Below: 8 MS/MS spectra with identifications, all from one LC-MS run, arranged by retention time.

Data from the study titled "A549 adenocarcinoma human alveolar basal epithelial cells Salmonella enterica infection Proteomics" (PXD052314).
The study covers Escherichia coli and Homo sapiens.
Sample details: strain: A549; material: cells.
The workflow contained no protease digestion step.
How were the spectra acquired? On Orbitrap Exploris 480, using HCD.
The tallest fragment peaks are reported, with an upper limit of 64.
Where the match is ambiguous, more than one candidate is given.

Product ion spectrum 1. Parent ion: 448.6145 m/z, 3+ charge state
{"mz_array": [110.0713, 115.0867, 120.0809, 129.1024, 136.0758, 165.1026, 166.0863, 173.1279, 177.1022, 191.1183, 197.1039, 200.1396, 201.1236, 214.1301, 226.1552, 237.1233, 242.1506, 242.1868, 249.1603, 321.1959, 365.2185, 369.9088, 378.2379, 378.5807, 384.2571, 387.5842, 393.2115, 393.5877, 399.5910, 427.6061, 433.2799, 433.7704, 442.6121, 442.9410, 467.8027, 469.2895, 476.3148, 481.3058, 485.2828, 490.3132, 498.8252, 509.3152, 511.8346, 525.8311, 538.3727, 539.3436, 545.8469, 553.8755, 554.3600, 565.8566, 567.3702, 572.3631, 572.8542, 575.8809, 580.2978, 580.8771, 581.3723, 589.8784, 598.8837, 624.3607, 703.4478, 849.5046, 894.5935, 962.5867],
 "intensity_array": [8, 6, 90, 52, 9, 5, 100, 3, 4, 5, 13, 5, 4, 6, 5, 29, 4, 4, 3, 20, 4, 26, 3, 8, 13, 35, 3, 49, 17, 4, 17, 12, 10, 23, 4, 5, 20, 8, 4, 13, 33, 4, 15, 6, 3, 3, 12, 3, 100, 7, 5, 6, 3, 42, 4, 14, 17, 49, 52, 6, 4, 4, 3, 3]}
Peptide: GRLSARPKLKAF
Reliability: 99%
Precursor error: +1.4 ppm | Matched intensity: 53% | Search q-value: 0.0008 | From protein: Glutathione S-transferase P (GSTP1, P09211) | Order taken from the database: G1-R2, S4-A5, P7-K8
Identified fragments: 166.0863 -> y1, 237.1233 -> y2, 365.2185 -> y3, 703.4478 -> y6, 509.3152 -> y9 2+, 565.8566 -> y10 2+, 214.1301 -> b2, 485.2828 -> b5, 321.1959 -> b6 2+, 433.7704 -> b8 2+, 490.3132 -> b9 2+, 554.3600 -> b10 2+, 589.8784 -> b11 2+, 197.1039 -> b2-NH3, 624.3607 -> b6-NH3, 849.5046 -> b8-NH3, 962.5867 -> b9-NH3, 481.3058 -> b9-H2O 2+, 545.8469 -> b10-NH3 2+, 580.8771 -> b11-H2O 2+, 442.6121 -> p-H2O 3+, 442.9410 -> p-NH3 3+, 173.1279 -> int. LS-CO, 200.1396 -> int. KA, 201.1236 -> int. LS, 226.1552 -> int. PK, 242.1868 -> int. KL, 538.3727 -> int. PKLKA, 120.0809 -> imm F

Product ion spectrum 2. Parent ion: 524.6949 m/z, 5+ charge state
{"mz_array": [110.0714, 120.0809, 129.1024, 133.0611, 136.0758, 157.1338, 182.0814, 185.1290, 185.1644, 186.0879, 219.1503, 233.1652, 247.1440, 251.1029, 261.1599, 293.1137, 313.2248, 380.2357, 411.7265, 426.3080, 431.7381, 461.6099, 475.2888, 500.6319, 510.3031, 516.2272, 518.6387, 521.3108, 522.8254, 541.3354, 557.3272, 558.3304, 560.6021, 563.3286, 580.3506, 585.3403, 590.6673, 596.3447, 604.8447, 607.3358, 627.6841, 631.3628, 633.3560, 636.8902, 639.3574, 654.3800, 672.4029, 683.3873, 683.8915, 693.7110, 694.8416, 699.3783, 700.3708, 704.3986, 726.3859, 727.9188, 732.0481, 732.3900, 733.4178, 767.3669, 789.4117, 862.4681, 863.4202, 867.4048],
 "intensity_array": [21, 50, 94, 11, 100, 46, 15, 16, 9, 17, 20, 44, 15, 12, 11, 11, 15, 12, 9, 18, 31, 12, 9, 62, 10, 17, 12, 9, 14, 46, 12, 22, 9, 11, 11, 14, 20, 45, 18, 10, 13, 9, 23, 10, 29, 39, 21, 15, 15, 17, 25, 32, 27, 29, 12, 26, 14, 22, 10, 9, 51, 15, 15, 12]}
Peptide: KALIDYENSNKALDKARLKSKDV
Reliability: 90%
Precursor error: -0.4 ppm | Matched intensity: 27% | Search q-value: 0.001 | From protein: Sorting nexin-5 (SNX5, Q9Y5X3) | Order taken from the database: K1-L3, S9-K11, K15-V23
Identified fragments: 522.8254 -> y9 2+, 580.3506 -> y10 2+, 636.8902 -> y11 2+, 672.4029 -> y12 2+, 558.3304 -> y15 3+, 596.3447 -> y16 3+, 639.3574 -> y17 3+, 693.7110 -> y18 3+, 732.0481 -> y19 3+, 313.2248 -> b3, 426.3080 -> b4, 541.3354 -> b5, 704.3986 -> b6, 136.0758 -> imm Y

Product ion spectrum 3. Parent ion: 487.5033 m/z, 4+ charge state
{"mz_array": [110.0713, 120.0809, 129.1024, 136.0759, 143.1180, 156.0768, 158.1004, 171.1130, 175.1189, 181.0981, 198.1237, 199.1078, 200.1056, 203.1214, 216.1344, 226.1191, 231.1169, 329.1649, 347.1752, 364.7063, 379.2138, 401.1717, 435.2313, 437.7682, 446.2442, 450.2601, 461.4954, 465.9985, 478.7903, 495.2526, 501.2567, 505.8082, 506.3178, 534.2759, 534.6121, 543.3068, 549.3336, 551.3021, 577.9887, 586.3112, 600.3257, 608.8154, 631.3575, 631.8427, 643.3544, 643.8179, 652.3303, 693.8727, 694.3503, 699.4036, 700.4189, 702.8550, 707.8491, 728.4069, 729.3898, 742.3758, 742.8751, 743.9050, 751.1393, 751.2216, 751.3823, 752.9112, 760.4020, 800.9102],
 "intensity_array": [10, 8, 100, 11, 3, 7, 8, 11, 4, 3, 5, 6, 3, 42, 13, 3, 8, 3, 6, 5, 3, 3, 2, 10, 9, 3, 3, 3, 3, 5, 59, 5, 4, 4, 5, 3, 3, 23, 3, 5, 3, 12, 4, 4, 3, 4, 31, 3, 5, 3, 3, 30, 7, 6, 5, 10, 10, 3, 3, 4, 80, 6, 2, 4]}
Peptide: SKMVPTSDKGRFYAFGR
Reliability: 99%
Precursor error: +0.4 ppm | Matched intensity: 59% | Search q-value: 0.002 | From protein: Elongation factor 2 (EEF2, P13639) | Order taken from the database: S1-K2, K9-G16
Identified fragments: 175.1189 -> y1, 551.3021 -> y9 2+, 608.8154 -> y10 2+, 652.3303 -> y11 2+, 702.8550 -> y12 2+, 751.3823 -> y13 2+, 501.2567 -> y13 3+, 800.9102 -> y14 2+, 534.2759 -> y14 3+, 216.1344 -> b2, 347.1752 -> b3, 446.2442 -> b4, 643.8179 -> y11-NH3 2+, 742.3758 -> y13-H2O 2+, 742.8751 -> y13-NH3 2+, 198.1237 -> b2-H2O, 199.1078 -> b2-NH3, 329.1649 -> b3-H2O, 203.1214 -> int. MV-CO, 231.1169 -> int. MV, 120.0809 -> imm F, 136.0759 -> imm Y, 534.6121 -> y14 3+ 13C

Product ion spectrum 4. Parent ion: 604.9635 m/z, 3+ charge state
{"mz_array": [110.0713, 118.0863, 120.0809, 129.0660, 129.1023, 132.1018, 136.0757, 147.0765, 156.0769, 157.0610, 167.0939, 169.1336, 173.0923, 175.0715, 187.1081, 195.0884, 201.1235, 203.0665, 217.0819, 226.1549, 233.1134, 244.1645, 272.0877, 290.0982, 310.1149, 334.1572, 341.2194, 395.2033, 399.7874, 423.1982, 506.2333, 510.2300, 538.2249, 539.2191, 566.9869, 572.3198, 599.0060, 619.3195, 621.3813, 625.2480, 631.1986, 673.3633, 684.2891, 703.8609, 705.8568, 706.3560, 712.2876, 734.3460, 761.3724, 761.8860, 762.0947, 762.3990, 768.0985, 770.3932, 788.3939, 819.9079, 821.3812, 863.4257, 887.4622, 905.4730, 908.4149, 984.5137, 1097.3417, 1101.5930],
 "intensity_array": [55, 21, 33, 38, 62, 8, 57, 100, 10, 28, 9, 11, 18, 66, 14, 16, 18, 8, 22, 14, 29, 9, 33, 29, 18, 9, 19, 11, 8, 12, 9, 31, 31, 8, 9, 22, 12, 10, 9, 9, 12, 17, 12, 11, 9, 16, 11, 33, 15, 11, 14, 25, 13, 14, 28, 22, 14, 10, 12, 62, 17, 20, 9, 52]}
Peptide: SSDLDGHPVPKQAFTDV
Reliability: 99%
Precursor error: -0.2 ppm | Matched intensity: 54% | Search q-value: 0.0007 | From protein: Transketolase (TKT, P29401) | Order taken from the database: D5-H7, P8-V9, P10-F14
Identified fragments: 118.0863 -> y1, 233.1134 -> y2, 334.1572 -> y3, 905.4730 -> y8, 1101.5930 -> y10, 705.8568 -> y13 2+, 762.3990 -> y14 2+, 819.9079 -> y15 2+, 863.4257 -> y16 2+, 175.0715 -> b2, 290.0982 -> b3, 712.2876 -> b7, 908.4149 -> b9, 887.4622 -> y8-H2O, 157.0610 -> b2-H2O, 272.0877 -> b3-H2O, 147.0765 -> a2, 167.0939 -> int. GH-CO, 195.0884 -> int. GH, 203.0665 -> int. SD, 217.0819 -> int. TD, 226.1549 -> int. PK, 310.1149 -> int. DGH, 423.1982 -> int. LDGH, 572.3198 -> int. PKQAF, 673.3633 -> int. PKQAFT, 110.0713 -> imm H, 120.0809 -> imm F

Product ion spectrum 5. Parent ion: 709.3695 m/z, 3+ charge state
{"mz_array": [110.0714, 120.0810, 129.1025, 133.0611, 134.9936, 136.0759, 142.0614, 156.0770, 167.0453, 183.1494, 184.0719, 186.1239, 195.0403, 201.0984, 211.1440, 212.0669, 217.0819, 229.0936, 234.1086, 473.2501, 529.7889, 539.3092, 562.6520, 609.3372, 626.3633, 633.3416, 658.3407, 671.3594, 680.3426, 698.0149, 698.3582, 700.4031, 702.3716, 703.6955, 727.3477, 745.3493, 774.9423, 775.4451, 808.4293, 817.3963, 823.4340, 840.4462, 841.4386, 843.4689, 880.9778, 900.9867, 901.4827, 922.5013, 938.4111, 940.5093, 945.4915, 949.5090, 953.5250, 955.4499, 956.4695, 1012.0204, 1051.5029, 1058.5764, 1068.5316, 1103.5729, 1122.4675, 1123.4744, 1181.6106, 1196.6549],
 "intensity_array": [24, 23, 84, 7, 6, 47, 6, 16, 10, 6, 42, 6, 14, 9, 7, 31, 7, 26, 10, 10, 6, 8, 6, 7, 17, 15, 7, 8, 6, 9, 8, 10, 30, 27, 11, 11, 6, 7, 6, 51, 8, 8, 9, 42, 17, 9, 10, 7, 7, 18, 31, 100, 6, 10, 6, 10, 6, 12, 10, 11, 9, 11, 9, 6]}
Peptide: NNPDMRVQILKDYVRQH
Reliability: 99%
Precursor error: +0.7 ppm | Matched intensity: 56% | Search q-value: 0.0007 | From protein: ATP-citrate synthase (ACLY, P53396) | Order taken from the database: M5-Q8, V14-Q16
Identified fragments: 156.0770 -> y1, 539.3092 -> y4, 702.3716 -> y5, 817.3963 -> y6, 945.4915 -> y7, 473.2501 -> y7 2+, 1058.5764 -> y8, 529.7889 -> y8 2+, 843.4689 -> y13 2+, 900.9867 -> y14 2+, 949.5090 -> y15 2+, 633.3416 -> y15 3+, 671.3594 -> y16 3+, 229.0936 -> b2, 955.4499 -> b8, 1068.5316 -> b9, 1181.6106 -> b10, 940.5093 -> y15-H2O 2+, 212.0669 -> b2-NH3, 938.4111 -> b8-NH3, 1051.5029 -> b9-NH3, 201.0984 -> a2, 703.6955 -> p-NH3 3+, 110.0714 -> imm H, 136.0759 -> imm Y, 901.4827 -> y14 2+ 13C

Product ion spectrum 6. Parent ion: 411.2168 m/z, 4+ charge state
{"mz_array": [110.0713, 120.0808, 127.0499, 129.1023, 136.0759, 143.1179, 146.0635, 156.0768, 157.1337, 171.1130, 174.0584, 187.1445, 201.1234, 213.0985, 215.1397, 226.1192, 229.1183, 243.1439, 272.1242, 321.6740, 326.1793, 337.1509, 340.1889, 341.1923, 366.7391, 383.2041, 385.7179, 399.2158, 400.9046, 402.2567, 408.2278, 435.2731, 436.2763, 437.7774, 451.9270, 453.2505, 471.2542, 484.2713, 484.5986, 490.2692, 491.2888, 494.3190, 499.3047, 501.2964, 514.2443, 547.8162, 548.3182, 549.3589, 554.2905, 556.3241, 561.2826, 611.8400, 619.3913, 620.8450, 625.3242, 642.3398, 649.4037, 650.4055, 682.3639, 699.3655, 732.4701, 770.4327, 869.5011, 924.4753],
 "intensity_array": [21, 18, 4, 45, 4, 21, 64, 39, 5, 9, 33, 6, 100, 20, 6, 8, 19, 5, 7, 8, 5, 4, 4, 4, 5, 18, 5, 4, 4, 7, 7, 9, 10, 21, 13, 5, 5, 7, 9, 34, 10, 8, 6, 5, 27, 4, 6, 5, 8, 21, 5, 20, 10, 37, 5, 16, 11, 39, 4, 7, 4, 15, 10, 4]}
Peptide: [+42.0106]-MDLENKVKKMGLGH
Reliability: 99%
Precursor error: +0.2 ppm | Matched intensity: 64% | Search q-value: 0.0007 | From protein: Testin (TES, Q9UGI8) | Order taken from the database: none
Identified fragments: 156.0768 -> y1, 213.0985 -> y2, 326.1793 -> y3, 383.2041 -> y4, 514.2443 -> y5, 642.3398 -> y6, 321.6740 -> y6 2+, 770.4327 -> y7, 385.7179 -> y7 2+, 869.5011 -> y8, 499.3047 -> y9 2+, 556.3241 -> y10 2+, 620.8450 -> y11 2+, 451.9270 -> y12 3+, 490.2692 -> y13 3+, 174.0584 -> b1, 547.8162 -> y10-NH3 2+, 611.8400 -> y11-H2O 2+, 146.0635 -> a1, 143.1179 -> int. GL-CO, 171.1130 -> int. GL, 201.1234 -> int. DL-CO, 229.1183 -> int. DL, 243.1439 -> int. NK, 471.2542 -> int. ENKV, 110.0713 -> imm H, 548.3182 -> y10-NH3 2+ 13C

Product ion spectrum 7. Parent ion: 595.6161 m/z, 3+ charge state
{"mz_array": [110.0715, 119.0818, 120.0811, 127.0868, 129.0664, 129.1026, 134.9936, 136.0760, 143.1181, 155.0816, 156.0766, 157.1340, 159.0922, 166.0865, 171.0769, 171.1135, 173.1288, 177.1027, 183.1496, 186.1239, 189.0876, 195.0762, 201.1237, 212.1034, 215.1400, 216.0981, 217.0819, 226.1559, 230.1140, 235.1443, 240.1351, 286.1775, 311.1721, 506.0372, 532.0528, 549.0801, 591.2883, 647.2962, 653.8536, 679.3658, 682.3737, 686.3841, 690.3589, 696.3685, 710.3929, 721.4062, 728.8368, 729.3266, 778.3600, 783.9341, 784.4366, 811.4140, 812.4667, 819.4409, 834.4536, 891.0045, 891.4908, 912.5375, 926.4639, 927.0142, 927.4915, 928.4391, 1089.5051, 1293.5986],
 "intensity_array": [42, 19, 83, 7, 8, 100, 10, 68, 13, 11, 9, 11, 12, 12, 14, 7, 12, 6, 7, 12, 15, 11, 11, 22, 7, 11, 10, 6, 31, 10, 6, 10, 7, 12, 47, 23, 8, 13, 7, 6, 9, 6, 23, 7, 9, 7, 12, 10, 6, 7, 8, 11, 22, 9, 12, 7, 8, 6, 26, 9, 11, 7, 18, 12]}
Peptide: TQVYGFYDECLRKY
Reliability: 90%
Precursor error: +1.4 ppm | Matched intensity: 30% | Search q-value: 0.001 | Order taken from the database: T1-Q2, G5-F6, Y7-D8, C10-Y14
Identified fragments: 682.3737 -> y5, 811.4140 -> y6, 1089.5051 -> y8, 1293.5986 -> y10, 647.2962 -> y10 2+, 728.8368 -> y11 2+, 778.3600 -> y12 2+, 230.1140 -> b2, 212.1034 -> b2-H2O, 311.1721 -> b3-H2O, 729.3266 -> b12-H2O 2+, 120.0811 -> imm F, 136.0760 -> imm Y

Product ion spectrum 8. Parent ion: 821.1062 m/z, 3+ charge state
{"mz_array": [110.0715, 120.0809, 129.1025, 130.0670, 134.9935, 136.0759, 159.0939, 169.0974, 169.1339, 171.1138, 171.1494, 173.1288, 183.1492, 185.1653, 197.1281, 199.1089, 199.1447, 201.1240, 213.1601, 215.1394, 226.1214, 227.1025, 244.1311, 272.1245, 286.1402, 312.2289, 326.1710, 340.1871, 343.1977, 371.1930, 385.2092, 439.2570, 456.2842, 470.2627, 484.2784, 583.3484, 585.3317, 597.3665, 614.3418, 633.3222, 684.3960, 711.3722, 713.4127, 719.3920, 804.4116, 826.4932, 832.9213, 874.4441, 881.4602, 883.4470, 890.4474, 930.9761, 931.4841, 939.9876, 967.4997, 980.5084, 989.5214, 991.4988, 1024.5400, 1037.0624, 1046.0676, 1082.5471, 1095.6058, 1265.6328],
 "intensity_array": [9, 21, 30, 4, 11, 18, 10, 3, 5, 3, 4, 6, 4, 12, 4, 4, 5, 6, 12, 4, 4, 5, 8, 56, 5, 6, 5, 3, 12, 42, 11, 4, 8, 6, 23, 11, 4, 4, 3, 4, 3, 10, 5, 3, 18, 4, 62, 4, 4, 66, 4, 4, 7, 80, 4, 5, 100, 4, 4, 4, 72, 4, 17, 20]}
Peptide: GDVVIVLTGWRPGSGFTNTMRVV
Reliability: 99%
Precursor error: +0.8 ppm | Matched intensity: 79% | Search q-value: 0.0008 | From protein: Pyruvate kinase PKM (PKM, P14618) | Order taken from the database: G1-V3, P12-S14, F16-T17, N18-V23
Identified fragments: 719.3920 -> y6, 967.4997 -> y8, 1024.5400 -> y9, 1265.6328 -> y12, 633.3222 -> y12 2+, 711.3722 -> y13 2+, 804.4116 -> y14 2+, 832.9213 -> y15 2+, 883.4470 -> y16 2+, 939.9876 -> y17 2+, 989.5214 -> y18 2+, 1046.0676 -> y19 2+, 1095.6058 -> y20 2+, 272.1245 -> b3, 371.1930 -> b4, 484.2784 -> b5, 583.3484 -> b6, 199.1447 -> y2-H2O, 874.4441 -> y16-H2O 2+, 930.9761 -> y17-H2O 2+, 931.4841 -> y17-NH3 2+, 980.5084 -> y18-H2O 2+, 1037.0624 -> y19-H2O 2+, 244.1311 -> a3, 343.1977 -> a4, 456.2842 -> a5, 185.1653 -> int. VI-CO, 197.1281 -> int. LT-H2O, 213.1601 -> int. VI, 215.1394 -> int. LT, 312.2289 -> int. VVI, 120.0809 -> imm F, 159.0939 -> imm W